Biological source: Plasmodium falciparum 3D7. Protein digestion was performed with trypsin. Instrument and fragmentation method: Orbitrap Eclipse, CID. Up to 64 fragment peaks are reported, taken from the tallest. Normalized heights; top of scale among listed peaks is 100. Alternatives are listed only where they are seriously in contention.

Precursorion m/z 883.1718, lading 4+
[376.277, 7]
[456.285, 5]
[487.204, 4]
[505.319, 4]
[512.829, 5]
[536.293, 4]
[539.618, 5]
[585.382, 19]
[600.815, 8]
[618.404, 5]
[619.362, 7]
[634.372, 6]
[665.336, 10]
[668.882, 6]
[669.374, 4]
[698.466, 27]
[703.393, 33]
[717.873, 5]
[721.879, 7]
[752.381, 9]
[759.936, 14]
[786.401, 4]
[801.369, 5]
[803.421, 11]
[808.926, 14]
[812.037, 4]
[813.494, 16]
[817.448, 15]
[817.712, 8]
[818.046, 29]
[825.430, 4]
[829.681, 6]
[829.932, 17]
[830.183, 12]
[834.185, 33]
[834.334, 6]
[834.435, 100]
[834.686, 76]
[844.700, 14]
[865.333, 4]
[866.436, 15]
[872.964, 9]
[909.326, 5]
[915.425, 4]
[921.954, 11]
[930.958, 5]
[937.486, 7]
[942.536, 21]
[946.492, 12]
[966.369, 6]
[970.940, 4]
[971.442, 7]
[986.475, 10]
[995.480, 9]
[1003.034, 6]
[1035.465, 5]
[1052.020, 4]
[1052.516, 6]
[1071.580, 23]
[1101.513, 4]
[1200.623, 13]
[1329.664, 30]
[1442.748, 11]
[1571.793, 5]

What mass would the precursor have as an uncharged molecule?
A neutral mass of 3528.658 Da follows from (m/z − 1.00728) × 4.

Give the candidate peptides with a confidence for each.
[TMT6plex]-ELIIDEEEELEEDIS[Phospho]S[Phospho]NEIHRLEK[TMT6plex] (99%)

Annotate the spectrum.
y1 (376.28); y5 2+ (456.29); int(IDEE) (487.20); y2 (505.32); y6 2+ (512.83); int(EIHR) (536.29); b3 (585.38); y3 (618.40); y8 2+ (634.37); y9-H3PO4 2+ (668.88); b4 (698.47); y9 2+ (717.87); y10-H3PO4 2+ (752.38); y10 2+ (801.37); y11-H3PO4 2+ (808.93); b5 (813.49); y12-H3PO4 2+ (866.44); y12 2+ (915.43); y13-H3PO4 2+ (930.96); b6 (942.54); y13-H2O 2+ (970.94); y13-H2O 2+ isotope (971.44); y14-H3PO4 2+ (995.48); y14-H2O 2+ (1035.47); y15-H3PO4 2+ (1052.02); y15-H3PO4 2+ isotope (1052.52); b7 (1071.58); b8 (1200.62); b9 (1329.66); b10 (1442.75); b11 (1571.79)